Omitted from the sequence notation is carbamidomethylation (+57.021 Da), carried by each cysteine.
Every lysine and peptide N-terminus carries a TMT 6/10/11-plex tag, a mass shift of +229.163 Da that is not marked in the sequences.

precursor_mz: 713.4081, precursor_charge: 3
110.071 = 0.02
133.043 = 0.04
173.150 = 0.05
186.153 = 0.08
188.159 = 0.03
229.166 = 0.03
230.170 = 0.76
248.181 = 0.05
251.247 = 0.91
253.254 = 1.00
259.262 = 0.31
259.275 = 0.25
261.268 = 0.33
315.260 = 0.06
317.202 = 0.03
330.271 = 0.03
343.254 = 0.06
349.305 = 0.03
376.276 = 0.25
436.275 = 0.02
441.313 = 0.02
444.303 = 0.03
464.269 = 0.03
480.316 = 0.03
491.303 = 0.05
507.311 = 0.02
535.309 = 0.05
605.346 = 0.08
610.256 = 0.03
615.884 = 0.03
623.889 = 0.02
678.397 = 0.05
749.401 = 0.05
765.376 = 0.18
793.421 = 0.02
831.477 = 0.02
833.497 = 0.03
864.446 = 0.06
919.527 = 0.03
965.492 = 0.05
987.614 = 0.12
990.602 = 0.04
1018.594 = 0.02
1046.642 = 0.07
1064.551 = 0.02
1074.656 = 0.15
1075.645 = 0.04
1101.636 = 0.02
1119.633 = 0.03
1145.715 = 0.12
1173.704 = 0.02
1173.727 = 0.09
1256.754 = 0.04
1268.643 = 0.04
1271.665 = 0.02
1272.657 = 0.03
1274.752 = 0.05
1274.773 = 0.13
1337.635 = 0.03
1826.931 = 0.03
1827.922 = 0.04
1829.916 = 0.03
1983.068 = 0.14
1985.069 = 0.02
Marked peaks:
| m/z | ion |
|---|---|
| 133.043 | imm. C(cam) |
| 230.170 | tag ion |
| 315.260 | a1 |
| 343.254 | b1 |
| 376.276 | y1 |
| 444.303 | b2 |
| 491.303 | y2 |
| 605.346 | y3 |
| 765.376 | y4 |
| 864.446 | y5 |
| 965.492 | y6 |
| 1074.656 | b6 |
| 1173.727 | b7 |
| 1256.754 | b8-H2O |
| 1274.773 | b8 |
Match: LTKGESVTVCNDK
Reliability: secure, 99%
Modified residues: only the fixed ones; Elemental formula: C83[13C]12H163N20[15N]3O29S; Calculated mass: 2137.2021 Da; Precursor error: +0.2 ppm; Intensity explained: 31%; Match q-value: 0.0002; Protein's organism: Mytilus galloprovincialis
Likely interfering peptide: SFAVDSSQK, 2+, precursor 713.90. Ions: b2 464.269, b3 535.309, y4 678.397, b5 749.401, y5 793.421

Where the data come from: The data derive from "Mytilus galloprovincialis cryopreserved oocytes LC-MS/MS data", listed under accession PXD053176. Organism of origin: Mytilus galloprovincialis. The sample: material: oocytes; multiplexed conditions: seawater control, DMSO 1.5 M, ethylene glycol 1.5 M, each cryoprotectant with flash freezing or monitored slow freezing; fraction: 5. The peptides result from digestion with trypsin. Acquisition was done on LTQ Orbitrap Elite.